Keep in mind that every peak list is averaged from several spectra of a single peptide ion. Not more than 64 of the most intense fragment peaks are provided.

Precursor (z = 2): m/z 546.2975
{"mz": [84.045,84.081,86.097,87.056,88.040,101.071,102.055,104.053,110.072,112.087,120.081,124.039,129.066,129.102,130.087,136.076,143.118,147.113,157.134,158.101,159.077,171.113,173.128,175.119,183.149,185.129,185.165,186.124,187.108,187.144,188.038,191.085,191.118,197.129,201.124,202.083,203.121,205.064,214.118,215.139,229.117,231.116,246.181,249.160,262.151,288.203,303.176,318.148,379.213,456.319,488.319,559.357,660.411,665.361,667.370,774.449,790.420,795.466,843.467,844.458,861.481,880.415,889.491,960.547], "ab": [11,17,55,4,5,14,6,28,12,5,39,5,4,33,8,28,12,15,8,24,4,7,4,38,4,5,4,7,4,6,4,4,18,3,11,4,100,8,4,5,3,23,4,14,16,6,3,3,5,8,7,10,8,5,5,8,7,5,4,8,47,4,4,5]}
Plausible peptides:
1. MVSNTATVLR (99%)
PTMs: none; Calculated monoisotopic mass: 1090.5805 Da; Matched intensity: 49%; Cleavages seen: 8 of 9; Residues the ladder does not order: T7-V8
What each peak is: y1 at 175.12, y2 at 288.20, y4 at 488.32, y5 at 559.36, y6 at 660.41, y7 at 774.45, y8 at 861.48, y9 at 960.55, b2 at 231.12, b3 at 318.15, y7-NH3++ at 379.21, y8-H2O at 843.47, y8-NH3 at 844.46, a2 at 203.12, internal TV-CO at 173.13, internal VS at 187.11, internal TV at 201.12, internal SN at 202.08, immonium L/I at 86.10, immonium N at 87.06, immonium M at 104.05, immonium R-NH3 at 112.09

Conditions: Sample from Escherichia coli. MS/MS fragmentation: HCD.